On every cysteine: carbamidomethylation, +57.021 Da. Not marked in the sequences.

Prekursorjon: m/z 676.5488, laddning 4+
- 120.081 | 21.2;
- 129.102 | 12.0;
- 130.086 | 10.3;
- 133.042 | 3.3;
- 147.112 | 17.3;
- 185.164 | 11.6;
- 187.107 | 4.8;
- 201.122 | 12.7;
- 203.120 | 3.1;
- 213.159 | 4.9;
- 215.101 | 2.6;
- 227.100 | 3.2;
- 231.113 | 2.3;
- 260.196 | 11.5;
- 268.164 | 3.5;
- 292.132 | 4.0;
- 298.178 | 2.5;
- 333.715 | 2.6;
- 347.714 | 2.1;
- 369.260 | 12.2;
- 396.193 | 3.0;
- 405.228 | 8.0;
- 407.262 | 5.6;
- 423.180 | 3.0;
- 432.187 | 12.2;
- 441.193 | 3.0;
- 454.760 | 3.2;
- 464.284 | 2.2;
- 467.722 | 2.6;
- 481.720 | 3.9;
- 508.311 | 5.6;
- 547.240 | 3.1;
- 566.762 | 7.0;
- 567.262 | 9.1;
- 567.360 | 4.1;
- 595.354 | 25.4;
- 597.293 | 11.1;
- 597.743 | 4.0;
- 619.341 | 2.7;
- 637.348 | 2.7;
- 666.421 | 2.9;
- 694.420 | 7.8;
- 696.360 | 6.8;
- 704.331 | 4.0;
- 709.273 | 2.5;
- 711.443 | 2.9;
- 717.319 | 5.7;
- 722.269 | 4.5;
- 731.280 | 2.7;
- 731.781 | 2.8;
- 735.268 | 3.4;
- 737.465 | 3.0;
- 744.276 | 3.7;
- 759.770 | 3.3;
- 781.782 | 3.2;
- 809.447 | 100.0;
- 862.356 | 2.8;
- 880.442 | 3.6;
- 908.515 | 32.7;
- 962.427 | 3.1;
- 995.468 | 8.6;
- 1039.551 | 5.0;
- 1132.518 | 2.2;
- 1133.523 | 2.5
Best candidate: no reliable match

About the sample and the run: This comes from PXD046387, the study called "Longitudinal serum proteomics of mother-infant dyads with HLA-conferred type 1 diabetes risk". The sample derives from Homo sapiens. Conditions of this sample: material: serum; clinical group: HLA-conferred type 1 diabetes risk; time: time of delivery. Peptides were produced with trypsin as the protease. Fragment spectra were generated by HCD and measured on Q Exactive HF.